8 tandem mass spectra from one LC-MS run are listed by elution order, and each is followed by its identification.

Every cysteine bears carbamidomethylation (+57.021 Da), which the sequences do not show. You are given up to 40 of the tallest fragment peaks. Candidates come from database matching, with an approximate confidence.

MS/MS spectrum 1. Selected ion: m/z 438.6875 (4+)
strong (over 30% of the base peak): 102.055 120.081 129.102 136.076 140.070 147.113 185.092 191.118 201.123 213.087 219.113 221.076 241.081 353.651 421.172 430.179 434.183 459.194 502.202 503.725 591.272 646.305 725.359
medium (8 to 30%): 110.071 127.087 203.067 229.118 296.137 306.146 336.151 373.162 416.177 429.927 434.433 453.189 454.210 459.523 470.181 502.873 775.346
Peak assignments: 102.055 = imm. E, 110.071 = imm. H, 120.081 = imm. F, 129.102 = y1-H2O, 147.113 = y1, 213.087 = b2-NH3, 296.137 = y4²⁺, 336.151 = y8³⁺, 353.651 = y5²⁺, 416.177 = int GKDN(+0.98), 434.183 = prec-H2O⁴⁺, 434.433 = prec-NH3⁴⁺, 454.210 = y3, 470.181 = b4-H2O, 503.725 = y8²⁺, 591.272 = y4
Rank 1: QTEEEEGKDN(+0.98)HCFK
Reliability: 85%

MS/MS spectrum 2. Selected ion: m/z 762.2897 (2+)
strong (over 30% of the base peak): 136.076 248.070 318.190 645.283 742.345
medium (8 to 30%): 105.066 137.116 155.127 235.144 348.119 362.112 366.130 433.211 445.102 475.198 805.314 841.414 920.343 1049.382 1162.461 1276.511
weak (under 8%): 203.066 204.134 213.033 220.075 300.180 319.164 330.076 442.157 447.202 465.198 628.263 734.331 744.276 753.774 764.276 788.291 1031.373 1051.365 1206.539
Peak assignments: 204.134 = y2, 220.075 = a2, 248.070 = b2, 319.164 = y3, 362.112 = b3, 442.157 = int PDNN(+0.98), 447.202 = a4, 475.198 = b4, 628.263 = y6-NH3, 645.283 = y6, 753.774 = prec-NH3²⁺, 788.291 = y7-NH3, 805.314 = y7, 920.343 = y8, 1031.373 = y9-H2O, 1049.382 = y9, 1162.461 = y10, 1276.511 = y11
Rank 1: SCNLEDCPDNN(+0.98)GK
Reliability: 98%

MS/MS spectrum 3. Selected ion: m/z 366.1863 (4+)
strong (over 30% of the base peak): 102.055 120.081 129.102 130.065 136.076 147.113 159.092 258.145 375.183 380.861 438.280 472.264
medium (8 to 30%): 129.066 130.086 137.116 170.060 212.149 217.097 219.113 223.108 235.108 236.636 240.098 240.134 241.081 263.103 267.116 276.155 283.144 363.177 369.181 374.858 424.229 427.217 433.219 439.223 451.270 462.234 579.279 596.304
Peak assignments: 102.055 = a1, 129.102 = y1-H2O, 130.086 = y1-NH3, 147.113 = y1, 159.092 = imm. W, 223.108 = y3-NH3²⁺, 240.098 = b2-H2O, 241.081 = b2-NH3, 258.145 = y2-H2O, 276.155 = y2, 427.217 = b7-H2O²⁺, 462.234 = y3, 596.304 = b5-H2O
Rank 1: EQDKLKEEWEK
Reliability: 90%

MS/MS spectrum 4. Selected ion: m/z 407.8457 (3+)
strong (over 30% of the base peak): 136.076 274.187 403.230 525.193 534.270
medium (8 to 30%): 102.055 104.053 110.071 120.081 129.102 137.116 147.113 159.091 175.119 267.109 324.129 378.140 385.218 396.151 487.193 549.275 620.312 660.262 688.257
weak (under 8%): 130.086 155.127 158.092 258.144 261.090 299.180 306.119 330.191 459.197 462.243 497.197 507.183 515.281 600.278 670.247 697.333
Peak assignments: 102.055 = imm. E, 104.053 = imm. M, 110.071 = imm. H, 136.076 = imm. Y, 158.092 = y1-NH3, 175.119 = y1, 261.090 = int ME, 267.109 = b2, 274.187 = y2, 378.140 = b3-H2O, 385.218 = y3-H2O, 396.151 = b3, 403.230 = y3, 497.197 = a4, 507.183 = b4-H2O, 525.193 = b4, 534.270 = y4, 660.262 = a5, 670.247 = b5-H2O, 688.257 = b5, 697.333 = y5
Rank 1: HEQ(+0.98)EYMEVR
Reliability: 99%

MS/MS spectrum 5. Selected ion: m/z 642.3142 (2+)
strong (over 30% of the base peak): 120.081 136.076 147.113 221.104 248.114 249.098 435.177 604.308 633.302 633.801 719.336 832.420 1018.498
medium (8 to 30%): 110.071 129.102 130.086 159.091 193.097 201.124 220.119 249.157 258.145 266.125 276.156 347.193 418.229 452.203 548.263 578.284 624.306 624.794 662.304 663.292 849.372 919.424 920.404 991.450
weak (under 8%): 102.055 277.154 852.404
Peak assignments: 102.055 = imm. E, 110.071 = imm. H, 129.102 = y1-H2O, 130.086 = y1-NH3, 147.113 = y1, 159.091 = imm. W, 248.114 = b2-H2O, 249.098 = b2-NH3, 258.145 = y2-H2O, 266.125 = b2, 276.156 = y2, 347.193 = y3, 418.229 = y4, 435.177 = b3-NH3, 452.203 = b3, 548.263 = b4-NH3, 578.284 = y9²⁺, 604.308 = y5, 633.302 = prec-H2O²⁺, 633.801 = prec-NH3²⁺, 662.304 = b5-H2O, 663.292 = b5-NH3, 719.336 = y6, 832.420 = y7, 849.372 = b6-NH3, 919.424 = b7-H2O, 920.404 = b7-NH3, 991.450 = b8-NH3, 1018.498 = y8
Rank 1: QHWLDWAAEK
Reliability: 99%

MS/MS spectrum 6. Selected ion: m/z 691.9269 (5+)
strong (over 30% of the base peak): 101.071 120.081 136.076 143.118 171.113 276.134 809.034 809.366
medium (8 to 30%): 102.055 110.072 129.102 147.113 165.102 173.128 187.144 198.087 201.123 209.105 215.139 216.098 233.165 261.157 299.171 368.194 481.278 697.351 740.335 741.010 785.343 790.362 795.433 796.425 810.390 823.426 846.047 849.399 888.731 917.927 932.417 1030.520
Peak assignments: 101.071 = imm. Q, 102.055 = imm. E, 110.072 = imm. H, 120.081 = imm. F, 129.102 = y1-H2O, 136.076 = imm. Y, 143.118 = a2, 147.113 = y1, 171.113 = b2, 173.128 = int SI-CO, 198.087 = int QS-H2O, 201.123 = int SI, 216.098 = int QS, 261.157 = y2, 276.134 = int FQ, 299.171 = b3, 368.194 = b4-H2O, 481.278 = b5-H2O, 697.351 = y6, 741.010 = y19³⁺, 790.362 = y13-NH3²⁺, 809.034 = y21³⁺, 809.366 = b21³⁺, 849.399 = y14²⁺, 917.927 = y15²⁺, 1030.520 = y9
Rank 1: GLQSIFQEQGM(+15.99)AESVHTWQDHGYLATYTNK
Reliability: 90%

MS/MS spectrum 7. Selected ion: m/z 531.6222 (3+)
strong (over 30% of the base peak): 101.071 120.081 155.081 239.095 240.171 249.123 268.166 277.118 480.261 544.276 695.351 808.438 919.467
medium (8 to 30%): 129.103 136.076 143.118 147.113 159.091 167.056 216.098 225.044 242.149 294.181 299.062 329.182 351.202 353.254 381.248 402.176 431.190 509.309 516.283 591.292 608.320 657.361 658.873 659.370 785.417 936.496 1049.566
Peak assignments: 101.071 = imm. Q, 120.081 = imm. F, 129.103 = y1-H2O, 147.113 = y1, 155.081 = int PG, 159.091 = imm. W, 216.098 = int SQ, 242.149 = int LQ, 249.123 = a2, 268.166 = int PGI, 277.118 = b2, 294.181 = y2, 329.182 = int QLS, 381.248 = int PGIL, 402.176 = int SQW, 431.190 = b4, 480.261 = y3, 509.309 = int PGILQ, 516.283 = y8-H2O²⁺, 544.276 = b5, 591.292 = y4-NH3, 608.320 = y4, 657.361 = b6, 658.873 = y11²⁺, 659.370 = y11²⁺ 13C, 695.351 = y5, 785.417 = b7, 808.438 = y6, 919.467 = y7-NH3, 936.496 = y7, 1049.566 = y8
Rank 1: FEPGILQLSQWFK
Reliability: 99%

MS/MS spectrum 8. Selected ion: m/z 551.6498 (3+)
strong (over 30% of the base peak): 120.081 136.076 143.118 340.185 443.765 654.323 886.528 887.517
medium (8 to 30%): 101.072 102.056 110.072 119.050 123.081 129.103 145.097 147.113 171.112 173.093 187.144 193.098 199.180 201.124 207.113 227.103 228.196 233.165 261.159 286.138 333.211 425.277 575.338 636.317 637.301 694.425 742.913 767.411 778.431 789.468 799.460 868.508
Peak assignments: 101.072 = a1, 102.056 = imm. E, 129.103 = y1-H2O, 147.113 = y1, 333.211 = y3, 340.185 = int PEL, 425.277 = int LIPT, 443.765 = y8²⁺, 575.338 = y5, 636.317 = b5-H2O, 637.301 = b5-NH3, 654.323 = b5, 767.411 = b6, 789.468 = y7, 868.508 = y8-H2O, 886.528 = y8
Rank 1: QWPELIPTLIESVK
Reliability: 90%

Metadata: The specimen is from Homo sapiens. Enzymatic digestion was performed using trypsin. Fragmentation: HCD.